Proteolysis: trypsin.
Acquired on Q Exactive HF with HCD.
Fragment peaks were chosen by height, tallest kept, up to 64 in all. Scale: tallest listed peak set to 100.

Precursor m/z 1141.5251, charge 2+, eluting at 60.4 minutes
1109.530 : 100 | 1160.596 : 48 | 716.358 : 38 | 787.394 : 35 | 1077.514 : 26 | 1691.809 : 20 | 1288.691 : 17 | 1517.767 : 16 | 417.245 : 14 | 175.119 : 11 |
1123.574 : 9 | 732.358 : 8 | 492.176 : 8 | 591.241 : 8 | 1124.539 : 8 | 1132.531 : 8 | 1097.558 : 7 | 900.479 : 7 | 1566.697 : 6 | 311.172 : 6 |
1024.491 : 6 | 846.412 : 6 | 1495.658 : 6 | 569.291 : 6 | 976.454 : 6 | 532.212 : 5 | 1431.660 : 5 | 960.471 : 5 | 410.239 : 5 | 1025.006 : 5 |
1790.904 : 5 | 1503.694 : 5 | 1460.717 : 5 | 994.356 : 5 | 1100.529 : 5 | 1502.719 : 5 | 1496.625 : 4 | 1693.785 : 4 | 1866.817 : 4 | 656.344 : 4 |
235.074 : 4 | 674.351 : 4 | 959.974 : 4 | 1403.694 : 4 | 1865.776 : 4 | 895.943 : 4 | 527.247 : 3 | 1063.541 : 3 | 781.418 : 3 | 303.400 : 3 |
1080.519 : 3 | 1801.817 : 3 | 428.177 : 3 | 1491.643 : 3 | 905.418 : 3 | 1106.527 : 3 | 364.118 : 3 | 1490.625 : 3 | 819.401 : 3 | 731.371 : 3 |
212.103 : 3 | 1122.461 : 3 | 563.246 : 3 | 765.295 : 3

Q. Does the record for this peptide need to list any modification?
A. Yes, it has oxidation on M2 and propionamide on C6.

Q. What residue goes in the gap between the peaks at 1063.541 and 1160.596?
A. A residue mass of 97.053, that of proline (P), matches the observed gap of 97.055.

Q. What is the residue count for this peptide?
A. 20 residues long.

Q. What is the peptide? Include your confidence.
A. SM[Oxidation]EQVC[Propionamide]GGDKPYIAPSDLER
Reliability: 90%

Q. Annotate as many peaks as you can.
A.
| m/z | ion |
|---|---|
| 175.119 | y1 |
| 417.245 | y3 |
| 716.358 | y6 |
| 787.394 | y7 |
| 900.479 | y8 |
| 1063.541 | y9 |
| 1160.596 | y10 |
| 1288.691 | y11 |
| 1517.767 | y14 |
| 1691.809 | y15 |
| 846.412 | y15++ |
| 895.943 | y16++ |
| 959.974 | y17++ |
| 1024.491 | y18++ |
| 235.074 | b2 |
| 364.118 | b3 |
| 492.176 | b4 |
| 591.241 | b5 |
| 765.295 | b6 |
| 994.356 | b9 |
| 1122.461 | b10 |
| 1495.658 | b13 |
| 1566.697 | b14 |
| 428.177 | b4-CH4SO |
| 527.247 | b5-CH4SO |
| 1431.660 | b13-CH4SO |
| 1801.817 | b17-CH4SO |
| 563.246 | a5 |
| 1109.530 | parent-CH4SO++ |
| 1132.531 | parent-H2O++ |
| 960.471 | y17++ 13C |

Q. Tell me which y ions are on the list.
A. y1, y3, y6, y7, y8, y9, y10, y11, y14, y15, y16, y17 and y18.

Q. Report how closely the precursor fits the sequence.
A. m/z (calc) = 1141.5250; error = +0.1 ppm.